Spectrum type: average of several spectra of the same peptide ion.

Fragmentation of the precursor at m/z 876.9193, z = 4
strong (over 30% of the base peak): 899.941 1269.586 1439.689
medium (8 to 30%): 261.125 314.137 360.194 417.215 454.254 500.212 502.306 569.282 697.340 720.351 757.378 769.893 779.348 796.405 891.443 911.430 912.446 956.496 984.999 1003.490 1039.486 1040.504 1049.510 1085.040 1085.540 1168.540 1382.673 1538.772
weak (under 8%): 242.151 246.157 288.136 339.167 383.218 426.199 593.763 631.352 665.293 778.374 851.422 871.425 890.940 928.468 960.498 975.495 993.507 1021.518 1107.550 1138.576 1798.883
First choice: ETTWFN(+0.98)PGTTSLAEGLPYVGLTEQDVQDAHAR
Probability: 99%
Modified residues: deamidation on N6
Formula: C154H230N40O54
Calculated mass: 3503.6481 Da
Matched intensity: 84%
Bonds covered: 20 of 31
From protein: D-serine dehydratase (dsdA, P00926)
Residues whose order the peaks leave open: E1-F5, N6-L12, A31-R32
Interpreted peaks:
246.157  y2
383.218  y3
454.254  y4
569.282  y5
697.340  y6
796.405  y7
911.430  y8
1039.486  y9
1168.540  y10
1269.586  y11
1382.673  y12
1439.689  y13
720.351  y13++
1538.772  y14
769.893  y14++
851.422  y15++
1798.883  y16
899.941  y16++
956.496  y17++
984.999  y18++
1049.510  y19++
1085.040  y20++
665.293  b5
890.940  y16-H2O++
891.443  y16-NH3++
1040.504  y19-H2O++
314.137  b3-H2O
500.212  b4-H2O
261.125  int. PY
288.136  int. TW
360.194  int. PYV
417.215  int. PYVG
631.352  int. PYVGLT
912.446  y8 isotope
1085.540  y20++ isotope

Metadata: Sample from Escherichia coli. Ion dissociation was performed by HCD.